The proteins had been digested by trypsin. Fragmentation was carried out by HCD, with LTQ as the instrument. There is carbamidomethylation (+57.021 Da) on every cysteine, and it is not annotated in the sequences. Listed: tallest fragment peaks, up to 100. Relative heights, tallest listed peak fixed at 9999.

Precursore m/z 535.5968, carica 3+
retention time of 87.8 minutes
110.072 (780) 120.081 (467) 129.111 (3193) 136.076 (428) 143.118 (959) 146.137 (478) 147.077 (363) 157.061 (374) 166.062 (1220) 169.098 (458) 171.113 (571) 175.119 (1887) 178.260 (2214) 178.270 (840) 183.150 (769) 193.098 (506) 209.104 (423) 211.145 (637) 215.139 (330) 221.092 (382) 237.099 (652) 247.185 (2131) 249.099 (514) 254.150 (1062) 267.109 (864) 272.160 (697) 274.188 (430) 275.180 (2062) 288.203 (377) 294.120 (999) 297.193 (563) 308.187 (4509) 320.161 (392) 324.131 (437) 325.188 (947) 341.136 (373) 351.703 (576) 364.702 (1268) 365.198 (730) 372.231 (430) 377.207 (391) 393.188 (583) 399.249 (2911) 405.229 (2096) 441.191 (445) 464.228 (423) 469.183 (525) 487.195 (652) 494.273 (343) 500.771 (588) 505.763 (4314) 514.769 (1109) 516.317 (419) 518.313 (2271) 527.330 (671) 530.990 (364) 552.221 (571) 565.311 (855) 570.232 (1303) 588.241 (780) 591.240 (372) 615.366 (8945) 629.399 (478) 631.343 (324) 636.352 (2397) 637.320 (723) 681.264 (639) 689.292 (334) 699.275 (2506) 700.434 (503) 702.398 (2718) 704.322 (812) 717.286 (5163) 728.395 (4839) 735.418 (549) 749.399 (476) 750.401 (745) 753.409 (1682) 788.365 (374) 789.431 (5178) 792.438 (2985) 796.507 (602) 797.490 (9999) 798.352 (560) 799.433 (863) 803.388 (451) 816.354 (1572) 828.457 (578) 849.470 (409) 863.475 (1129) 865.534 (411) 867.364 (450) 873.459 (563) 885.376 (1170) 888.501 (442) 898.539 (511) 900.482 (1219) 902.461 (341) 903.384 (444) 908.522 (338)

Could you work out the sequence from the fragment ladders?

From precursor m/z 535.5968 and charge 3+, the neutral mass comes to 1603.769 Da.

y series read C-terminus first; origin at water plus a proton (19.018):
y1 175.119: +156.101 = R
y2 274.188: +99.069 = V
y3 405.229: +131.041 = M
y4 518.313: +113.084 = L/I
y5 615.366: +97.053 = P
y6 702.398: +87.032 = S
y7 789.431: +87.033 = S
y8 888.501: +99.070 = V
From the last y ion up to MH+: 716.27 = an open gap

b ladder, starting at 1.007 for a proton, read from the N-terminus:
b2 267.109: +266.102 = perhaps E + H (order unknown)
b3 324.131: +57.022 = G
b4 487.195: +163.064 = Y
b5 588.241: +101.046 = T
b6 717.286: +129.045 = E
b7 816.354: +99.068 = V
b8 903.384: +87.030 = S

From these steps alone: <266.102>GYTEVSSPLMVR. Mass does not tell L from I, so L stands for either.

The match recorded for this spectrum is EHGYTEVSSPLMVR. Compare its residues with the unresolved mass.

266.102 = EH (calculated 266.102)
Peptide mass: 1603.766 Da (calculated).

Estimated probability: 99%
Ion assignments:
- 175.119: y1
- 274.188: y2
- 405.229: y3
- 518.313: y4
- 615.366: y5
- 308.187: y5^2+
- 702.398: y6
- 351.703: y6^2+
- 789.431: y7
- 888.501: y8
- 267.109: b2
- 324.131: b3
- 487.195: b4
- 588.241: b5
- 717.286: b6
- 816.354: b7
- 903.384: b8
- 249.099: b2-H2O
- 469.183: b4-H2O
- 570.232: b5-H2O
- 699.275: b6-H2O
- 885.376: b8-H2O
- 689.292: a6
- 788.365: a7
- 110.072: Imm-H
- 136.076: Imm-Y